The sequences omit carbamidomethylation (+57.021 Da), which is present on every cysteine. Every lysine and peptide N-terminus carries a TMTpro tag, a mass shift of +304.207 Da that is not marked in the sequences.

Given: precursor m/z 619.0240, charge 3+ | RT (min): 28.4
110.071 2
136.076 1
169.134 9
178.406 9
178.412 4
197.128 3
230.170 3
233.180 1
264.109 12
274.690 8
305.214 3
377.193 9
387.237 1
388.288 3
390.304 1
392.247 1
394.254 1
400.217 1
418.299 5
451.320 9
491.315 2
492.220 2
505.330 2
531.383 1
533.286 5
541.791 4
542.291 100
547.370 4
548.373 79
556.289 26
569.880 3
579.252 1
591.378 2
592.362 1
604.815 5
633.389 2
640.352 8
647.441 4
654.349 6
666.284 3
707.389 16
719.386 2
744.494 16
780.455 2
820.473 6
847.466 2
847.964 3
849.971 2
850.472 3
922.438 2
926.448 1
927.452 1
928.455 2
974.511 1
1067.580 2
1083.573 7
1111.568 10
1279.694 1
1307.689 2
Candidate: ISSDLD(-18.01)GHPVPK (prob. 0.85); or another sequence or form (prob. 0.15)
Mods: dehydration on D6
Monoisotopic mass: 1854.0496 Da
Explained intensity: 53%
Bonds covered: 10 of 11
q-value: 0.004
Protein: Transketolase (TKT, P29401)
Protein positions: 103-114
Organism: Homo sapiens
Precursor neutral mass: 1854.050 Da
Order not fixed by the main ion series: D6-G7
Annotation:
| m/z | ion |
|---|---|
| 110.071 | Imm-H |
| 169.134 | int. PV-CO |
| 197.128 | int. PV |
| 274.690 | y2++ |
| 305.214 | tag ion |
| 390.304 | a1 |
| 418.299 | b1 |
| 451.320 | y1 |
| 505.330 | b2 |
| 548.373 | y2 |
| 556.289 | b8++ |
| 592.362 | b3 |
| 604.815 | b9++ |
| 647.441 | y3 |
| 654.349 | b10++ |
| 707.389 | b4 |
| 719.386 | y11++ |
| 744.494 | y4 |
| 820.473 | b5 |
| 974.511 | b7 |
| 1083.573 | a8 |
| 1111.568 | b8 |
| 1279.694 | a10 |
| 1307.689 | b10 |

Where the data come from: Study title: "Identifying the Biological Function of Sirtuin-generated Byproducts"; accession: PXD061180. This sample is of Homo sapiens origin. Sample conditions: strain: HCT116; material: cell lysate; extract: soluble fraction after 48-58 °C heat gradient; multiplexed treatments: water control, O-acetyl-ADP-ribose, ADP-ribose, nicotinamide, NAD, AMP (1 mM each). The digest was prepared with trypsin. Acquired on Orbitrap Fusion Lumos with HCD.